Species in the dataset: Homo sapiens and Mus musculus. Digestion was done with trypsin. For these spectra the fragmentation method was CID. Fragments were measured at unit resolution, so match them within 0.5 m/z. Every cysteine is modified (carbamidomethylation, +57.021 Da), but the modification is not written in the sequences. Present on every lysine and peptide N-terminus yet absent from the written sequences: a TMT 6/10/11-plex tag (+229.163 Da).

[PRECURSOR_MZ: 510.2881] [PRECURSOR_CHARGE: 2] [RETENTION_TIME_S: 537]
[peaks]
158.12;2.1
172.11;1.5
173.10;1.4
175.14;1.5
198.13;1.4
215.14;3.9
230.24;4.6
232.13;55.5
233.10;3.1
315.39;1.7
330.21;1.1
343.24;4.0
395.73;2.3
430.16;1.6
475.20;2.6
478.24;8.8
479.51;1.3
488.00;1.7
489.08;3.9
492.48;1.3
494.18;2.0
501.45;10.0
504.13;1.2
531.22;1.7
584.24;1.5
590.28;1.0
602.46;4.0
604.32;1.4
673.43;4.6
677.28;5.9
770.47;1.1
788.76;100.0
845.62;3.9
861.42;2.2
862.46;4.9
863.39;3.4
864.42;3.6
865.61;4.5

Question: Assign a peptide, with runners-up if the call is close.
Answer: LSTAADGR
Reliability: confident

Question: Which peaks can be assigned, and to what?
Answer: 158.12 = y1-NH3+ | 215.14 = y2-NH3+ | 232.13 = y2+ | 343.24 = b1+ | 489.08 = y5+ | 501.45 = p-H2O++ | 602.46 = b4+ | 673.43 = b5+ | 677.28 = y7+ | 788.76 = b6+ | 845.62 = b7+

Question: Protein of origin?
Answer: Tau-tubulin kinase 1 (Ttbk1, Q6PCN3, Mus musculus), residues 462 to 469.

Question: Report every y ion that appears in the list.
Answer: y2, y5 and y7.